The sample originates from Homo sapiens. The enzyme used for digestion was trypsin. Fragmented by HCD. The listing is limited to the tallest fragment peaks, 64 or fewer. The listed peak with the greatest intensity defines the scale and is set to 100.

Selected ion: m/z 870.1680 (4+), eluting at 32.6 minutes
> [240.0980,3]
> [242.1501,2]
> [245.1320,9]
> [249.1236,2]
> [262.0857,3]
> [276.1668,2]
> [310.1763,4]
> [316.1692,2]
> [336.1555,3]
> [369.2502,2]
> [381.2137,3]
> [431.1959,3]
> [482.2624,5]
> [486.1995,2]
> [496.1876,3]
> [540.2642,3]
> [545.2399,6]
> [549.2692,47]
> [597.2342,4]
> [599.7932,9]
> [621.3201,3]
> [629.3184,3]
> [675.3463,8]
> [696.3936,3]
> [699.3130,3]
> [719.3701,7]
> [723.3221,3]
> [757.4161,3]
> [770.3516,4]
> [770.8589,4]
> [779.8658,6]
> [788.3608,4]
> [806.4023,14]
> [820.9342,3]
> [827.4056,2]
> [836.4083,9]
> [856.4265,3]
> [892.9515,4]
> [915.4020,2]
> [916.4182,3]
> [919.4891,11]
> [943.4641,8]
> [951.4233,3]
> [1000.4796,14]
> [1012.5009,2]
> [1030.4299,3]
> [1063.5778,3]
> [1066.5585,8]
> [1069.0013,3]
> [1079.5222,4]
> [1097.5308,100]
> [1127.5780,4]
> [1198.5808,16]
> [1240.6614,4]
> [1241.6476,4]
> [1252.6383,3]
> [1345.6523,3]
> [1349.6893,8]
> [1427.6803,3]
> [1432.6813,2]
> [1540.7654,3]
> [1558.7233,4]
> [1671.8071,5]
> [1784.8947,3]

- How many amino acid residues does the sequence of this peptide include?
  A total of 31 residues.

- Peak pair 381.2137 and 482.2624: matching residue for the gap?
  Gap: 101.0487 | Match: threonine (T) | Residue mass: 101.0477

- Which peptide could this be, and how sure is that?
  IMADNPSWDGEKTIIITC[+57.0215]SFTPGSC[+57.0215]TLTAYK, probability 0.99

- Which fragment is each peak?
  y2 at 310.1763; y3 at 381.2137; y4 at 482.2624; y6 at 696.3936; y7 at 856.4265; y8 at 943.4641; y9 at 1000.4796; y10 at 1097.5308; y10++ at 549.2692; y11 at 1198.5808; y11++ at 599.7932; y12 at 1345.6523; y13 at 1432.6813; b2 at 245.1320; b3 at 316.1692; b4 at 431.1959; b5 at 545.2399; b8 at 915.4020; b9 at 1030.4299; b13++ at 723.3221; b14 at 1558.7233; b14++ at 779.8658; b15 at 1671.8071; b15++ at 836.4083; b16 at 1784.8947; b16++ at 892.9515; y10-H2O at 1079.5222; y10-H2O++ at 540.2642; b14-H2O++ at 770.8589; b15-H2O++ at 827.4056; internal FT at 249.1236; internal TC[+57.0215] at 262.0857; internal SFT at 336.1555; internal PSWD at 486.1995; internal TC[+57.0215]SF at 496.1876

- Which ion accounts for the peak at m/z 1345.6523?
  The peak at m/z 1345.6523 is assigned to y12, which represents the last 12 residues (FTPGSCTLTAYK), charge 1+.

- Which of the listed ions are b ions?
  b2, b3, b4, b5, b8, b9, b13, b14, b15 and b16.